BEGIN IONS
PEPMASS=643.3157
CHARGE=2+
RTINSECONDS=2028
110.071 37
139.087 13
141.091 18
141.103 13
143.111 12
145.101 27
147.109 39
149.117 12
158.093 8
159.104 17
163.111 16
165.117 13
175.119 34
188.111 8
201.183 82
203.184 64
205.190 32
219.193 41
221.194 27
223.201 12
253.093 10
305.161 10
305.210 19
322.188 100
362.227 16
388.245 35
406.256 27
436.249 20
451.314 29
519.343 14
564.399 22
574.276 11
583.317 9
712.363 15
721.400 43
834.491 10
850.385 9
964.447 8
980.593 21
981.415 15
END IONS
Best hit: (itraq8)-MFEHDFR [0.98]
Calculated mass: 1284.6228 Da; Matched intensity: 29%; Bond coverage: 5 of 6; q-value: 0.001; Measured neutral mass: 1284.617 Da; Order taken from the database: H4-D5
Peak assignments:
175.119,y1 +R
322.188,y2 +F
574.276,y4 +HD
850.385,y6 +FE
436.249,b1 +(itraq8)-M
583.317,b2 +F
712.363,b3 +E
964.447,b5 +HD
158.093,y1-NH3
305.161,y2-NH3
110.071,imm. H
305.210,whole tag

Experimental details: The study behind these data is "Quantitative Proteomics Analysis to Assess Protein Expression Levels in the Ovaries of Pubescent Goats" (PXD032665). The sample under study is from Capra hircus. Sample conditions: strain: Anhui white goat; material: ovary; itraq mix: prepubertal and pubertal ovaries. Proteolysis: trypsin. Recorded on Q Exactive HF.